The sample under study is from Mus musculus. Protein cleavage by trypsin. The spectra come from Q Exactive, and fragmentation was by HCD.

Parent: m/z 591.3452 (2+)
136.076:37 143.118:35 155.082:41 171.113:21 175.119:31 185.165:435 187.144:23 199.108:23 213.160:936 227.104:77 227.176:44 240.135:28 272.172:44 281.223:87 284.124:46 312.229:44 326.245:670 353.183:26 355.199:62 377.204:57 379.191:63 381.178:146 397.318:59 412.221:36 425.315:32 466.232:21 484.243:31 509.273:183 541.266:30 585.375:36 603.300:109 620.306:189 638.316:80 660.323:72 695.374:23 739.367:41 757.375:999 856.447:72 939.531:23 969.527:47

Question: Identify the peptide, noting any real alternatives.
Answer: VLLVPGPEKET
ID confidence: 99%

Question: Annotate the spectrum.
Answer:
377.204,y3
603.300,y5
660.323,y6
757.375,y7
379.191,y7 2+
856.447,y8
969.527,y9
213.160,b2
326.245,b3
425.315,b4
739.367,y7-H2O
185.165,a2
397.318,a4
155.082,internal-PG
199.108,internal-PE-CO
227.104,internal-PE
227.176,internal-LL
284.124,internal-GPE
355.199,internal-PEK
381.178,internal-PGPE
412.221,internal-GPEK
484.243,internal-PEKE
509.273,internal-PGPEK
638.316,internal-PGPEKE

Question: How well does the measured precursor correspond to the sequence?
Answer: m/z calculated: 591.3424. Resulting error: +4.7 ppm.

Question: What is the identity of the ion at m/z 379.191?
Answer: It is y7 2+ at m/z 379.191: the last 7 residues (PGPEKET), charge 2+.

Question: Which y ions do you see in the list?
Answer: y3, y5, y6, y7, y8 and y9.

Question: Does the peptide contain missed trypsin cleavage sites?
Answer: It contains 1, located after K9.